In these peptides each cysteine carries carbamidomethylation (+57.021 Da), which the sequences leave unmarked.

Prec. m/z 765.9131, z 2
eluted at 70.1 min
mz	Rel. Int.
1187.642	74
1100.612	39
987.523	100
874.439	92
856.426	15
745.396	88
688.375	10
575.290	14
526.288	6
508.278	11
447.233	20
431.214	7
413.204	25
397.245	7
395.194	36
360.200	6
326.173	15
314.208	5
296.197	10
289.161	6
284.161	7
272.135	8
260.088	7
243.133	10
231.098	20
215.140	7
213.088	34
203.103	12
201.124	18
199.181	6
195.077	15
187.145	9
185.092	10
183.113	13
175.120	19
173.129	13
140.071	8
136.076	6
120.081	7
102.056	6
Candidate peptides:
1. ETISLLEGLQSANR (99%)
Modifications: none; Formula: C64H111N19O24; Calculated monoisotopic mass: 1529.8049 Da; Precursor mass error: +4.4 ppm; Matched intensity: 85%; Bond coverage: 12 of 13; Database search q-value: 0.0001; Protein: Peptidase Do (HMPREF9195_00535, A0AA87NSB3); Location: 51-64; Observed mass: 1529.812 Da; Order not fixed by the main ion series: E1-T2
Explained peaks: {"102.056": "a1", "173.129": "internal-IS-CO", "175.120": "y1", "183.113": "internal-IS-H2O", "187.145": "internal-TI-CO", "201.124": "internal-IS", "203.103": "a2", "213.088": "b2-H2O", "215.140": "internal-TI", "231.098": "b2", "243.133": "internal-LE", "272.135": "y2-NH3", "289.161": "y2", "296.197": "internal-ISL-H2O", "314.208": "internal-ISL", "326.173": "b3-H2O", "360.200": "y3", "413.204": "b4-H2O", "431.214": "b4", "447.233": "y4", "526.288": "b5-H2O", "575.290": "y5", "688.375": "y6", "745.396": "y7", "856.426": "y8-H2O", "874.439": "y8", "987.523": "y9", "1100.612": "y10", "1187.642": "y11"}

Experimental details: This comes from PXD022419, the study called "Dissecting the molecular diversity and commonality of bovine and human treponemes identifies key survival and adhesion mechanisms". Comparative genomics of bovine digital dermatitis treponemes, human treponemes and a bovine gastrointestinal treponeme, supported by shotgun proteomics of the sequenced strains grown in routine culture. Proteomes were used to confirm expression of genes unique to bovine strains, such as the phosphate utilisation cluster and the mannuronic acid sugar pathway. Experimental condition: organism: Treponema sp. T19; material: cell pellet. Peptides were produced with trypsin as the protease. Acquired on Q Exactive.